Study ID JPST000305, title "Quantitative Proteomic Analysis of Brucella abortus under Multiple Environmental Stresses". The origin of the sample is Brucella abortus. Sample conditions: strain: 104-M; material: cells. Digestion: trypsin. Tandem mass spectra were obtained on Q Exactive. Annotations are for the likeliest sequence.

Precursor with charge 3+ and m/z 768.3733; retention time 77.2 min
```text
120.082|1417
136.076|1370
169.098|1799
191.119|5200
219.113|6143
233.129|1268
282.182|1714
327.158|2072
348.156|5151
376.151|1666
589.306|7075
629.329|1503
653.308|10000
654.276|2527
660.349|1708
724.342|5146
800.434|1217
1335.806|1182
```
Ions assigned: {"120.082": "imm F", "136.076": "imm Y", "169.098": "internal PA", "191.119": "a_2", "219.113": "b_2", "282.182": "internal LPA", "327.158": "y_5 2+", "348.156": "b_3", "376.151": "internal PYD", "589.306": "y_5-CH4SO", "629.329": "b_6", "653.308": "y_5", "660.349": "y_6-CH4SO", "724.342": "y_6"}
Matches:
  AFELPALPYDYDALAPFM(ox)SR: very likely
Mods: oxidation on M18
Mass error: +0.0 ppm
Cleavages seen: 5 of 19
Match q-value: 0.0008
Protein match: Superoxide dismutase (BruAb1_0588, Q57EG8)